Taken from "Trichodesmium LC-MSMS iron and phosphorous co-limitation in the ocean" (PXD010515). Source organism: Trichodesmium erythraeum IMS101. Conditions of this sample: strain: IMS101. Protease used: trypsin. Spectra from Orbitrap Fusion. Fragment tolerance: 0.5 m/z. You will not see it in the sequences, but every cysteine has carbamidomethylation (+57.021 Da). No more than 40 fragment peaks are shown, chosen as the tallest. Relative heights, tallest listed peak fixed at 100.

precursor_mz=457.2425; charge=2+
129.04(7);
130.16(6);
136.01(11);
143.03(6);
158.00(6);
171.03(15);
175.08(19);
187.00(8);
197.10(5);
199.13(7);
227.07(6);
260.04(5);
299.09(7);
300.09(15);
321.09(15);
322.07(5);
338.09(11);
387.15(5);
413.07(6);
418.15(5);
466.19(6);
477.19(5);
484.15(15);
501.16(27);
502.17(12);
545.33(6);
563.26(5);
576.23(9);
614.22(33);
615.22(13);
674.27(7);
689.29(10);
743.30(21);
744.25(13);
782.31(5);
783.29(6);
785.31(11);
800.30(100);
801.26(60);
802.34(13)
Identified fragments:
m/z 175.08: y1
m/z 338.09: y2
m/z 501.16: y3
m/z 614.22: y4
m/z 743.30: y5
m/z 800.30: y6
m/z 171.03: b2
m/z 300.09: b3
m/z 413.07: b4
m/z 576.23: b5
m/z 158.00: y1-NH3
m/z 321.09: y2-NH3
m/z 484.15: y3-NH3
m/z 782.31: y6-H2O
m/z 783.29: y6-NH3
m/z 143.03: a2
m/z 136.01: immonium Y
m/z 502.17: y3 isotope
m/z 615.22: y4 isotope
m/z 744.25: y5 isotope
m/z 801.26: y6 isotope
Best hit: IGEIYYR, probability 99%
Molecular formula: C43H64N10O12
Precursor mass error: -0.1 ppm
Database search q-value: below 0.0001
Source protein: Glycosyl transferase, family 2 (Tery_2707, Q111C8)
Order not shown by the fragments: none